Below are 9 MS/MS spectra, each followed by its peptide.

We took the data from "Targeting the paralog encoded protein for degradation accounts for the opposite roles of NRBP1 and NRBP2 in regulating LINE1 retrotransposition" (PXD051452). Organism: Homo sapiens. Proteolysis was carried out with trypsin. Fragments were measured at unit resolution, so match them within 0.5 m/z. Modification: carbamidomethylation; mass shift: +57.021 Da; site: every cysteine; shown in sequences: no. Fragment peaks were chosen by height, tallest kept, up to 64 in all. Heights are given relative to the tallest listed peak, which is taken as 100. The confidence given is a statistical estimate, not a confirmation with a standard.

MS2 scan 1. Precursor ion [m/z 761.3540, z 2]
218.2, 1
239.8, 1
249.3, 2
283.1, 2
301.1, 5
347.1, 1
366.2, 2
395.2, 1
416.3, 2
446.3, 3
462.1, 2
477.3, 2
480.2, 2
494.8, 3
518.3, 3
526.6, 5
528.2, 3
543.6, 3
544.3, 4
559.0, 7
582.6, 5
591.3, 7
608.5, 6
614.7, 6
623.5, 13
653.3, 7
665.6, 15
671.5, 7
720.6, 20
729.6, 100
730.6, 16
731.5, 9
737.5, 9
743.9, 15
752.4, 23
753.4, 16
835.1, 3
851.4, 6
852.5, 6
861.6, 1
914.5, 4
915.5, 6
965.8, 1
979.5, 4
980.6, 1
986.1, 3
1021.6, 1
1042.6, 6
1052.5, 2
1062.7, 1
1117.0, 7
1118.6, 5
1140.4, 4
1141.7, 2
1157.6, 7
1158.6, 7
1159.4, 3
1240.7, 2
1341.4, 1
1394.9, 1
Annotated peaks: 608.5 y5 | 737.5 y6 +E | 851.4 y7 +N | 979.5 y8 +K | 559.0 y9++ +H | 623.5 y10++ +E | 671.5 b5 | 914.5 b7 +NE | 1042.6 b8 +K | 1157.6 b9 +D | 591.3 y5-NH3 | 720.6 y6-NH3 | 249.3 a2 | 752.4 parent-H2O++ | 980.6 y8 M+1
Likeliest peptide: FEEHKNEKDM(ox)AK
ID confidence: 99%
Molecular formula: C64H100N18O23S | Intensity explained: 30% | Bond coverage: 8 of 11 | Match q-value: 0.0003 | Protein: NADH dehydrogenase [ubiquinone] 1 beta subcomplex subunit 9 (NDUFB9, Q9Y6M9) | Organism: Homo sapiens

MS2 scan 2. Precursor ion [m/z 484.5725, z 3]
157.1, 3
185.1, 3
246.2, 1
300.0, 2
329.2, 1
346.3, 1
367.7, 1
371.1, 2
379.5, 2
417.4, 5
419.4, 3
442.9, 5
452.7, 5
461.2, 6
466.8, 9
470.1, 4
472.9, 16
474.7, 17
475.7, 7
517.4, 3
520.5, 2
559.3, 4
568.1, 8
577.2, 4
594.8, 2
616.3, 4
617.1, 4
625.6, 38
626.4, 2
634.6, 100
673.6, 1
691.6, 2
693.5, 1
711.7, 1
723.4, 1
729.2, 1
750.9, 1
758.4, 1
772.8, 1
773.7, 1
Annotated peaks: 419.4 y3 +PFR | 520.5 y4 +T | 577.2 y9++ | 634.6 y10++ +D | 461.2 y11+++ +L | 185.1 b2 +AL | 466.8 b8++ | 517.4 b9++ +T | 568.1 y9-H2O++ | 625.6 y10-H2O++
Likeliest peptide: ALDQEHTHTPFR
ID confidence: 99%
Molecular formula: C63H94N20O20 | Intensity explained: 64% | Bond coverage: 5 of 11 | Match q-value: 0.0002 | Protein: Kinesin-like protein KIF24 (KIF24, Q5T7B8) | Organism: Homo sapiens

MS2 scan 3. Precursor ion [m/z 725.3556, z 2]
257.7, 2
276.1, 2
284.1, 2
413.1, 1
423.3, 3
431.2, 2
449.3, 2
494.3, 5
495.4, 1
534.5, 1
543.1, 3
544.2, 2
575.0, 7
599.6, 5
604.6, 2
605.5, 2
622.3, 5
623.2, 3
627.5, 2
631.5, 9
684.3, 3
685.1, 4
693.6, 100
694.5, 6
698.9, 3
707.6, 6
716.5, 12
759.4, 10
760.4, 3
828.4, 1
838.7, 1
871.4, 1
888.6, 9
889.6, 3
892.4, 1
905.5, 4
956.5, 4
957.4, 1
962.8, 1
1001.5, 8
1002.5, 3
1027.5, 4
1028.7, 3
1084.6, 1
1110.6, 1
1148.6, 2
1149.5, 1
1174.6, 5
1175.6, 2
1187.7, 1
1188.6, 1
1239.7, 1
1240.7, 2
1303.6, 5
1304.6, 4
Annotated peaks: 423.3 y3 +FEK | 494.3 y4 +A | 622.3 y5 +Q | 759.4 y6 +H | 888.6 y7 +E | 1001.5 y8 +L | 1148.6 y9 +M(ox) | 575.0 y9++ | 631.5 y10++ +L | 828.4 b7 | 956.5 b8 +Q | 1027.5 b9 +A | 1174.6 b10 +F | 1303.6 b11 +E | 716.5 parent-H2O++ | 495.4 y4 M+1 | 623.2 y5 M+1 | 760.4 y6 M+1 | 889.6 y7 M+1 | 957.4 b8 M+1 | 1002.5 y8 M+1 | 1149.5 y9 M+1 | 1175.6 b10 M+1 | 1304.6 b11 M+1
Likeliest peptide: STLM(ox)LEHQAFEK
ID confidence: 99%
Molecular formula: C63H100N16O21S | Intensity explained: 40% | Bond coverage: 10 of 11 | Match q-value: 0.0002 | Protein: Transformation/transcription domain-associated protein (TRRAP, Q9Y4A5) | Organism: Homo sapiens

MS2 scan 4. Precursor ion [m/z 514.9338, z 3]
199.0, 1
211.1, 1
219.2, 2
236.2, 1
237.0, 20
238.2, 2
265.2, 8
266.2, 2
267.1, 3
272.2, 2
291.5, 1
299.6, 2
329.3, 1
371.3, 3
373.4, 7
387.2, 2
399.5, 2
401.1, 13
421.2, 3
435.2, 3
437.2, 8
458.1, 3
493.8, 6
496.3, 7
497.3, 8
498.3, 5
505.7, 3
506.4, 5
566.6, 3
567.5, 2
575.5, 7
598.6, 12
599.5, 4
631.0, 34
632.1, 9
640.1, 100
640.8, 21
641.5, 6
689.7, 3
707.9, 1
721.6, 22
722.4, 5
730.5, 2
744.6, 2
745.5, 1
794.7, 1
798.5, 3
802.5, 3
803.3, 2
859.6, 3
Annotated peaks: 598.6 y5 | 373.4 y6++ +F | 575.5 y9++ +QM(ox)E | 640.1 y10++ +E | 721.6 y11++ +Y | 265.2 b2 +TY | 798.5 b6 | 371.3 y3-NH3 | 631.0 y10-H2O++ | 237.0 a2 | 599.5 y5 M+1
Likeliest peptide: TYEQM(ox)EFPLLKK
ID confidence: 90%
Molecular formula: C71H111N15O21S | Intensity explained: 59% | Bond coverage: 5 of 11 | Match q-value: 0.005 | Protein: Activity-dependent neuroprotector homeobox protein (ADNP, Q9H2P0) | Organism: Homo sapiens

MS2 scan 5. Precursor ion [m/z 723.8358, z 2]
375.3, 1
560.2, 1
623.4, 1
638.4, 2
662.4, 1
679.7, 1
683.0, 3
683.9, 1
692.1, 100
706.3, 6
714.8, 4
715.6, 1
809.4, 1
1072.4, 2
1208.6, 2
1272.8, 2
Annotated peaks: 375.3 y3 +AER | 638.4 b5 | 714.8 parent-H2O++
Likeliest peptide: (pyro)-QRQLEM(ox)SAEAER
ID confidence: 90%
Molecular formula: C57H95N19O23S | Intensity explained: 6% | Bond coverage: 2 of 11 | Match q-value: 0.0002 | Protein: Plectin (PLEC, Q15149) | Organism: Homo sapiens

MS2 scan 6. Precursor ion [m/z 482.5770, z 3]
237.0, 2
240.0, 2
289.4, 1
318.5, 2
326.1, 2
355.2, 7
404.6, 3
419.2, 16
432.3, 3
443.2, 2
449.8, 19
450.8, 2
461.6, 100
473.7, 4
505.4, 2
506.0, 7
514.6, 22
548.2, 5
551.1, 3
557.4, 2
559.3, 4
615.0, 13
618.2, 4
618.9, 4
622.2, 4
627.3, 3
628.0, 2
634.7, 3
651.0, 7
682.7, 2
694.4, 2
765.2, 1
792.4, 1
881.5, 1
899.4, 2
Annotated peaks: 449.8 y8++ | 514.6 y9++ +E | 419.2 b3 +RM(ox)D | 548.2 b4 +E | 615.0 b10++ | 627.3 b5-H2O
Likeliest peptide: RM(ox)DEPVRAEQAK
ID confidence: 90%
Molecular formula: C58H100N20O21S | Intensity explained: 30% | Bond coverage: 3 of 11 | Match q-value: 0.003 | Protein: LLGL scribble cell polarity complex component 2 (LLGL2, Q6P1M3) | Organism: Homo sapiens

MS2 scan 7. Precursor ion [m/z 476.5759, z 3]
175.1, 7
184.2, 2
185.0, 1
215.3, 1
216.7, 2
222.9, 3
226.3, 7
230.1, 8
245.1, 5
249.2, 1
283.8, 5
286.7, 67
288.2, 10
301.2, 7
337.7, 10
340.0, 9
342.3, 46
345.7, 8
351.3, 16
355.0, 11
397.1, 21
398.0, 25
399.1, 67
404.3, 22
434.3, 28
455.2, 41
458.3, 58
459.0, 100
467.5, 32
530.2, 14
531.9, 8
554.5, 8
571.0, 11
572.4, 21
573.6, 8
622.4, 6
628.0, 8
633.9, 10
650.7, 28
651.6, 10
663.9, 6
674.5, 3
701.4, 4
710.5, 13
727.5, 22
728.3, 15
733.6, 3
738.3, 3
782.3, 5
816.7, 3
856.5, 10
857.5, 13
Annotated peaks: 175.1 y1 +R | 404.3 y3 +TK | 572.4 y5 +PA | 286.7 y5++ | 701.4 y6 +E | 351.3 y6++ | 816.7 y7 +D | 650.7 y11++ | 434.3 y11+++ | 226.3 b2 +KP | 727.5 b6 | 856.5 b7 +E | 554.5 y5-H2O or b10-H2O++
Likeliest peptide: KPQEEDEPATKR
ID confidence: 99%
Molecular formula: C59H98N18O23 | Intensity explained: 28% | Bond coverage: 7 of 11 | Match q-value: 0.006 | Protein: Transcription factor E2F7 (E2F7, Q96AV8) | Organism: Homo sapiens

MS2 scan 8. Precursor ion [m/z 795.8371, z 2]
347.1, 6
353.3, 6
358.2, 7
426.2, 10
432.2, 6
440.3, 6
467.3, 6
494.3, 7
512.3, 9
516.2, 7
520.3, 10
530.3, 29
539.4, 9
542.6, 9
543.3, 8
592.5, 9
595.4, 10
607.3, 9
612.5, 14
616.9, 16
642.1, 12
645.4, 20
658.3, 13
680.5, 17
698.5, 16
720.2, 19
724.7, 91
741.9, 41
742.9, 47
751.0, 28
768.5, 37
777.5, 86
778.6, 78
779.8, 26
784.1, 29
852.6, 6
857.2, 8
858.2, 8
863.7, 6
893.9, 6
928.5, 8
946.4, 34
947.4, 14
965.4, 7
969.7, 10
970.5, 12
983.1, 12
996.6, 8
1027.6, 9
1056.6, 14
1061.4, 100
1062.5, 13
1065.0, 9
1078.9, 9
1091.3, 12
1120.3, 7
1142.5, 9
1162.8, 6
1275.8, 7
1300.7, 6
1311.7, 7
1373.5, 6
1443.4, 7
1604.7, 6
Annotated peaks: 946.4 y8 | 1061.4 y9 +D | 530.3 b5 | 645.4 b6 +D | 970.5 b9 +PDL | 928.5 y8-H2O | 1142.5 y10-H2O | 512.3 b5-H2O | 1311.7 b12-NH3 | 1300.7 a12 | 947.4 y8 M+1 | 1062.5 y9 M+1
Likeliest peptide: LTTDVDPDLDQDED
ID confidence: 90%
Molecular formula: C64H99N15O32 | Intensity explained: 23% | Bond coverage: 3 of 13 | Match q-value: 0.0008 | Protein: Triple QxxK/R motif-containing protein (TRIQK, Q629K1) | Organism: Homo sapiens

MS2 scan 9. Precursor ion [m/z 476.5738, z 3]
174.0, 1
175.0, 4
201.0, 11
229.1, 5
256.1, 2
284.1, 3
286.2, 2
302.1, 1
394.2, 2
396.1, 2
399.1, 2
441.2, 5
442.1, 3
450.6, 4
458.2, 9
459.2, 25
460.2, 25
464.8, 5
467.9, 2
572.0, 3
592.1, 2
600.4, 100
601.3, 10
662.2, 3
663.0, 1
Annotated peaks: 175.0 y1 +R | 394.2 y6++ | 450.6 y7++ +L | 572.0 y9++ +NQ | 600.4 y10++ +G | 229.1 b2 +DI | 201.0 a2
Likeliest peptide: DIGNQLHM(ox)LTNR
ID confidence: 90%
Molecular formula: C58H98N20O20S | Intensity explained: 56% | Bond coverage: 5 of 11 | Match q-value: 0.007 | Protein: Transformation/transcription domain-associated protein (TRRAP, Q9Y4A5) | Organism: Homo sapiens